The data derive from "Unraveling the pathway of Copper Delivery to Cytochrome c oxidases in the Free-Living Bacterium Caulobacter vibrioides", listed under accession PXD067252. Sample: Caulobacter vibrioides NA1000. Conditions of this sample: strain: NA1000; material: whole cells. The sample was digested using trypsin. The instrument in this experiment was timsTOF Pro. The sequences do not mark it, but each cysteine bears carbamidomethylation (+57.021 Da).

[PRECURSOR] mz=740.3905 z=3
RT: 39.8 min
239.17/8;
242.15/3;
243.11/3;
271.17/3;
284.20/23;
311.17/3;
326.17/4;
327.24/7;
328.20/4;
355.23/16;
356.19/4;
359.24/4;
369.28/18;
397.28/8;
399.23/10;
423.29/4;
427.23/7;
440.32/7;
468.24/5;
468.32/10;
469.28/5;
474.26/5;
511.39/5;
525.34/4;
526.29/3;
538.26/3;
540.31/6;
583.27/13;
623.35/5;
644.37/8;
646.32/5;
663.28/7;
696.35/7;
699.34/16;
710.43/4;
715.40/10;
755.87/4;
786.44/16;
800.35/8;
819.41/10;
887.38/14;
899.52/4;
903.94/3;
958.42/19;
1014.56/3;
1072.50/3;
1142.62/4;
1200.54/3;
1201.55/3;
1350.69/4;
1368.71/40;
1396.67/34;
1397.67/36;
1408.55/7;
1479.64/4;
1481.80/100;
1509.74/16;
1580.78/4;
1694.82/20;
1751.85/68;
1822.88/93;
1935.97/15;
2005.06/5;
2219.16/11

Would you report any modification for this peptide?
Modifications to report: none.

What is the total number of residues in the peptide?
Number of residues: 23.

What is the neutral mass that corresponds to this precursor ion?
Applying (m/z − 1.00728) × 3 yields 2218.150 Da.

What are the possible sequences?
LGLIAGGGALPVELASHCEAAGR (99%)

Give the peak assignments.
663.28 (y6), 800.35 (y7), 887.38 (y8), 958.42 (y9), 1200.54 (y11), 1396.67 (y13), 1509.74 (y14), 1580.78 (y15), 819.41 (y16^2+), 1694.82 (y17), 1751.85 (y18), 1822.88 (y19), 1935.97 (y20), 284.20 (b3), 397.28 (b4), 468.32 (b5), 525.34 (b6), 710.43 (b9), 369.28 (a4), 440.32 (a5), 2219.16 (precursor), 243.11 (int(AGGG)), 355.23 (int(GLIA)), 1397.67 (y13 iso1)

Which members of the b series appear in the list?
b3, b4, b5, b6 and b9.

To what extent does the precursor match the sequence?
The m/z should be 740.3916 in theory, so the error is -1.4 ppm.